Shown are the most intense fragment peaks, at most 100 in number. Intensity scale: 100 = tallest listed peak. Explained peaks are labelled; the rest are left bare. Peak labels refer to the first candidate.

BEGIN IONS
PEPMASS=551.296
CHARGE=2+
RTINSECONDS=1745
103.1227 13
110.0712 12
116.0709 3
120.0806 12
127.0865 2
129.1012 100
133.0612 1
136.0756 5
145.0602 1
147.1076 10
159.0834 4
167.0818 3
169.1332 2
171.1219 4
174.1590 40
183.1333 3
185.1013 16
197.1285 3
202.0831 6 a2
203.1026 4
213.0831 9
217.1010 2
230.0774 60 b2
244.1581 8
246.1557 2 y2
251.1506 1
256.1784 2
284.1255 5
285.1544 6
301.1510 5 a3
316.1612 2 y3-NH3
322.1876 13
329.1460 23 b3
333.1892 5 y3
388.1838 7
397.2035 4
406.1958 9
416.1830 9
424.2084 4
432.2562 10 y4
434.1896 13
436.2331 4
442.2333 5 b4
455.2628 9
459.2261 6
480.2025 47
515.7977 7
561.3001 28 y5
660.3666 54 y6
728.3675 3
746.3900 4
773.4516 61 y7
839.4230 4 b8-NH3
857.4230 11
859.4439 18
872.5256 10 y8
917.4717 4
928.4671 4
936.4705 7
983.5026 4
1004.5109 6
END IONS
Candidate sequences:
- DNVLVEVSAR (confidence 90%)
Mods: none; Formula: C46H80N14O17; Matched intensity: 37%; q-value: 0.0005; Stretches of unproven order: D1-N2, A9-R10

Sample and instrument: Proteolytic enzyme: trypsin.